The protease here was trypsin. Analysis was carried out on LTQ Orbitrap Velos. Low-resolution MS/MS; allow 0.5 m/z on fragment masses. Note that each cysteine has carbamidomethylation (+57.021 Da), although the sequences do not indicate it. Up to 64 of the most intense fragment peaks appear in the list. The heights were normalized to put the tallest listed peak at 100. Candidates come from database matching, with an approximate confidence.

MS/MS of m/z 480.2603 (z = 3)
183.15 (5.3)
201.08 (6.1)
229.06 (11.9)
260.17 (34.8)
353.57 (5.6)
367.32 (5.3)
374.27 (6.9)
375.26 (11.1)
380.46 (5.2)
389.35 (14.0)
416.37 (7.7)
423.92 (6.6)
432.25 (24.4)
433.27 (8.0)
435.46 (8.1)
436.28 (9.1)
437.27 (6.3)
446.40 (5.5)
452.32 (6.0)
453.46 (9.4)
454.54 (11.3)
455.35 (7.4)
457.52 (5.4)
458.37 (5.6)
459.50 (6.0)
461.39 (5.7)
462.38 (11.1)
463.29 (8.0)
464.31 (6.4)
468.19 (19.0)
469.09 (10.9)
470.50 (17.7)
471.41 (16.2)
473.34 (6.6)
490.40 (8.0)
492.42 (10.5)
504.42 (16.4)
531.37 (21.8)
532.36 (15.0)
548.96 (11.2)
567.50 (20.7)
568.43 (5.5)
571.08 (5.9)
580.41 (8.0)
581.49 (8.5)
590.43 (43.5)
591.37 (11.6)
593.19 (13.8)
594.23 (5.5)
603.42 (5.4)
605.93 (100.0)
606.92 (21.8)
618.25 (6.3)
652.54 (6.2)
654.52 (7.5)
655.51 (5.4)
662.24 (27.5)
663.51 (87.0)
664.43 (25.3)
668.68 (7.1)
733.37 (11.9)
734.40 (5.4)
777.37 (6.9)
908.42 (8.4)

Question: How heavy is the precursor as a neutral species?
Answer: Multiplying (m/z − 1.00728) by 3 gives a neutral mass of 1437.759 Da.

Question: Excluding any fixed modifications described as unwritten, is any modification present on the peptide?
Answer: No modifications to list.

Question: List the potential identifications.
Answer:
1. LDNLHIAMVGDLK (almost certain)

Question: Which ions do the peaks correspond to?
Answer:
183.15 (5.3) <?>
201.08 (6.1) <a2>
229.06 (11.9) <b2>
260.17 (34.8) <y2>
353.57 (5.6) <?>
367.32 (5.3) <y7 2+>
374.27 (6.9) <?>
375.26 (11.1) <y3>
380.46 (5.2) <?>
389.35 (14.0) <b7 2+>
416.37 (7.7) <?>
423.92 (6.6) <y8 2+>
432.25 (24.4) <y4>
433.27 (8.0) <y4 13C>
435.46 (8.1) <?>
436.28 (9.1) <?>
437.27 (6.3) <?>
446.40 (5.5) <?>
452.32 (6.0) <?>
453.46 (9.4) <?>
454.54 (11.3) <?>
455.35 (7.4) <?>
457.52 (5.4) <?>
458.37 (5.6) <?>
459.50 (6.0) <?>
461.39 (5.7) <?>
462.38 (11.1) <?>
463.29 (8.0) <?>
464.31 (6.4) <?>
468.19 (19.0) <?>
469.09 (10.9) <?>
470.50 (17.7) <?>
471.41 (16.2) <?>
473.34 (6.6) <?>
490.40 (8.0) <?>
492.42 (10.5) <y9 2+>
504.42 (16.4) <b9 2+>
531.37 (21.8) <y5>
532.36 (15.0) <?>
548.96 (11.2) <y10 2+>
567.50 (20.7) <?>
568.43 (5.5) <?>
571.08 (5.9) <?>
580.41 (8.0) <?>
581.49 (8.5) <b11-H2O 2+>
590.43 (43.5) <b11 2+>
591.37 (11.6) <?>
593.19 (13.8) <b5>
594.23 (5.5) <b5 13C>
603.42 (5.4) <?>
605.93 (100.0) <y11 2+>
606.92 (21.8) <?>
618.25 (6.3) <?>
652.54 (6.2) <?>
654.52 (7.5) <?>
655.51 (5.4) <?>
662.24 (27.5) <y6>
663.51 (87.0) <y12 2+>
664.43 (25.3) <?>
668.68 (7.1) <?>
733.37 (11.9) <y7>
734.40 (5.4) <y7 13C>
777.37 (6.9) <b7>
908.42 (8.4) <b8>

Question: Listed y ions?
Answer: y2, y3, y4, y5, y6, y7, y8, y9, y10, y11 and y12.

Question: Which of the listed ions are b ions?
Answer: b2, b5, b7, b8, b9 and b11.